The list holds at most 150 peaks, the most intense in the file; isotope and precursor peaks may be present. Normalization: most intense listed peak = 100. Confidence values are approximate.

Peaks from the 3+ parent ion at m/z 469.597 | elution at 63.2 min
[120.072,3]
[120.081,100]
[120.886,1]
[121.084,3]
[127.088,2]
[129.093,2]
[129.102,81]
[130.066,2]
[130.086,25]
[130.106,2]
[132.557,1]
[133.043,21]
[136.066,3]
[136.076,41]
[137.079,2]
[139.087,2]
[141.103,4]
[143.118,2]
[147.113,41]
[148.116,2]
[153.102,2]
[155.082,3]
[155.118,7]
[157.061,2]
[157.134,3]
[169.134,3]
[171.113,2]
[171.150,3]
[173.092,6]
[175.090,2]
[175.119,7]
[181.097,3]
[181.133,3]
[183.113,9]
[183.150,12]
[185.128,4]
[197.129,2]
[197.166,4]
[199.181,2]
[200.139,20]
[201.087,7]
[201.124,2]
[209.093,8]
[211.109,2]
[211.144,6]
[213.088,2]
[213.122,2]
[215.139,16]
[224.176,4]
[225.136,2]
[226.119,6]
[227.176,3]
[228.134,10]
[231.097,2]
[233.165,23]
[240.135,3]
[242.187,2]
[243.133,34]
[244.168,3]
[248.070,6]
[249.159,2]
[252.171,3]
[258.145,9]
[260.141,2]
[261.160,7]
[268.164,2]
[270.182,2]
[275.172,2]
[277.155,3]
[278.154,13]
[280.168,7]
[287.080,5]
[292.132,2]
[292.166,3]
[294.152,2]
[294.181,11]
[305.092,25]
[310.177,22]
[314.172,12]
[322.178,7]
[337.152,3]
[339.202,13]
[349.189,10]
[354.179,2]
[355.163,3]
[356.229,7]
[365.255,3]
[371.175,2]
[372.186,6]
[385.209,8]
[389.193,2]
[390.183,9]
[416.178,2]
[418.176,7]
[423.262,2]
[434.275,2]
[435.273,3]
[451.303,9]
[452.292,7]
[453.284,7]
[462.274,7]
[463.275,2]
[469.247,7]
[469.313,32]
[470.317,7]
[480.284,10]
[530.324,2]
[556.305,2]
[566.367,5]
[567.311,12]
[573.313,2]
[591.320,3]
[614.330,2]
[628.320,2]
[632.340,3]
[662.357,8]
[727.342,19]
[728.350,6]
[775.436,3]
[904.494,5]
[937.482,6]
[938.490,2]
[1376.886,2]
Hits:
1) FINKEIAELAMK	very high
PTMs: none
Elemental formula: C64H107N15O18S
Cleavages seen: 9 of 11
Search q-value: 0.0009
Protein match: Adenylate cyclase, putative (TDE_1986, Q73L79)
Organism: Treponema denticola
Observed mass: 1405.769 Da
Order taken from the database: F1-I2, N3-K4
Annotated peaks:
120.081 → Imm-F
121.084 → Imm-F 13C
129.102 → y1-18
130.086 → y1-17
130.106 → y1-18 13C
147.113 → y1
148.116 → y1 13C
233.165 → a2
260.141 → y2-18
261.160 → b2
278.154 → y2
314.172 → internal EIA
349.189 → y3
354.179 → internal NKE-18
356.229 → internal INK
372.186 → internal NKE
385.209 → internal AELA
462.274 → y4
463.275 → y4 13C
556.305 → b10-18(2+)
573.313 → y5-18
591.320 → y5
614.330 → b5-18
632.340 → b5
662.357 → y6
775.436 → y7
904.494 → y8

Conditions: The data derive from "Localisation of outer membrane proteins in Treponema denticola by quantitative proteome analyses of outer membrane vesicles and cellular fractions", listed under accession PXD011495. Sample from Treponema denticola ATCC 35405. Experimental condition: strain: ATCC 35405. Protein digestion was performed with trypsin. Spectra from Q Exactive, fragmentation method HCD.